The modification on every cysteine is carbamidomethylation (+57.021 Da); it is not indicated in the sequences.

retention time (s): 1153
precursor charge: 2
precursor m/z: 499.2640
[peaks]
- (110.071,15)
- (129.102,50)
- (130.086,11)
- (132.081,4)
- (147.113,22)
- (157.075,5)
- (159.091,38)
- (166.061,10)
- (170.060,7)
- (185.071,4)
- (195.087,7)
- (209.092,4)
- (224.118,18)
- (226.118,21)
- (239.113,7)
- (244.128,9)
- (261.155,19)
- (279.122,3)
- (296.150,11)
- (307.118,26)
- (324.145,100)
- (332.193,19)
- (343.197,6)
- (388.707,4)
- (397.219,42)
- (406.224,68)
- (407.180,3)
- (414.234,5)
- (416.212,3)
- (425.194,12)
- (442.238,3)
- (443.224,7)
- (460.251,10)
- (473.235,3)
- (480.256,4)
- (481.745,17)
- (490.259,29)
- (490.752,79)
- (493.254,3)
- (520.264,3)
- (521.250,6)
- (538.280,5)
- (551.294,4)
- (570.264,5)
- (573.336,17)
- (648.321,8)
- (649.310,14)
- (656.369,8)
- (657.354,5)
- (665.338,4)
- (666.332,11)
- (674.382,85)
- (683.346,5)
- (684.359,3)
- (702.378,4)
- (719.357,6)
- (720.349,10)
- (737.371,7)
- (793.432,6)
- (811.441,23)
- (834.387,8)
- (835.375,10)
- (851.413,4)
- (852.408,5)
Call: WHTLQANK [very high]
Calculated monoisotopic mass: 996.5141 Da
Mass error: -0.7 ppm
Bonds covered: 7 of 7
Ion assignments: y1 +K = 147.113, y2 +N = 261.155, y3 +A = 332.193, y4 +Q = 460.251, y5 +L = 573.336, y6 +T = 674.382, y7 +H = 811.441, y7++ = 406.224, b2 +WH = 324.145, b3 +T = 425.194, b4 +L = 538.280, b5 +Q = 666.332, b6 +A = 737.371, b7 +N = 851.413, y1-H2O = 129.102, y1-NH3 = 130.086, y2-NH3 = 244.128, y4-H2O = 442.238, y4-NH3 = 443.224, y6-H2O = 656.369, y6-NH3 = 657.354, y7-H2O = 793.432, y7-H2O++ = 397.219, b3-H2O = 407.180, b4-H2O = 520.264, b5-H2O = 648.321, b5-NH3 = 649.310, b6-H2O = 719.357, b6-NH3 = 720.349, b7-NH3 = 834.387, a2 = 296.150, precursor-H2O++ = 490.259, precursor-NH3++ = 490.752, int. HT = 239.113, int. TLQ = 343.197, int. TLQA = 414.234, int. HTLQ = 480.256, H immonium = 110.071, W immonium = 159.091

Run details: The sample: run type: standard. Precursors were fragmented using HCD. Source: synthetic peptides.